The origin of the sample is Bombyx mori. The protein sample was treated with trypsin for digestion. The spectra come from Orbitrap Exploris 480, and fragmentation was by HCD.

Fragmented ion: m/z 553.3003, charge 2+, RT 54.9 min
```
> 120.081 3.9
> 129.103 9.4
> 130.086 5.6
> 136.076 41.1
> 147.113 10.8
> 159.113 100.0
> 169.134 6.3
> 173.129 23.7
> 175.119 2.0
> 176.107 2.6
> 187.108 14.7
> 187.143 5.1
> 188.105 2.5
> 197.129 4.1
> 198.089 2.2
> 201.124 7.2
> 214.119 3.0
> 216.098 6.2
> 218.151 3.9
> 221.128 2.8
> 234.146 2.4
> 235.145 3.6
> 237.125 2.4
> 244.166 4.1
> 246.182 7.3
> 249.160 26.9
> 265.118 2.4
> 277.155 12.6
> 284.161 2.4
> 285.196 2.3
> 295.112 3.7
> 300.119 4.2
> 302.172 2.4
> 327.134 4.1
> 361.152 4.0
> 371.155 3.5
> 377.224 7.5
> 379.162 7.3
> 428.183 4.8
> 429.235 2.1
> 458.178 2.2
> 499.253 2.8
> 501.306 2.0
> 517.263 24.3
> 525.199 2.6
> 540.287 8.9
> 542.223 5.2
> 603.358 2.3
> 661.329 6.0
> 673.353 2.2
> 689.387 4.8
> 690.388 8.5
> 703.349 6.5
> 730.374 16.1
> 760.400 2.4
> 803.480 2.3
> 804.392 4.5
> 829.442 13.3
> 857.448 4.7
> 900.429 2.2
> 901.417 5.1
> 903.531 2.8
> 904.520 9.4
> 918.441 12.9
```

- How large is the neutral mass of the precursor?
  1104.586 Da. Working: subtract the proton mass 1.00728 from the m/z, then multiply by 2.

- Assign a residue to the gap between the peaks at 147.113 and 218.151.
  Delta = 71.038; match: alanine (A) (residue mass 71.037).

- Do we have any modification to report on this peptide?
  No, there is none to report.

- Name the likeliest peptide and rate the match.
  LYVGGVPSDAK
Match probability: 99%
Other contenders: none in contention

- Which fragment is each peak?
  immonium Y (136.076) | a2 (249.160) | y5 (517.263) | y8 (730.374) | y9 (829.442) | b2 (277.155) | y1 (147.113) | y1-H2O (129.103) | y2-NH3 (201.124) | y1-NH3 (130.086) | int PSD (300.119) | y2 (218.151) | int PSDA (371.155) | int VGG (214.119) | y5-H2O (499.253) | int VPS (284.161) | y7 (673.353)
Looks chimeric with: SVNTYYMVK, charge 2, m/z 552.77; its peaks: b2 (187.108) | y2 (246.182) | y3 (377.224) | y4 (540.287) | y5 (703.349) | y7 (918.441)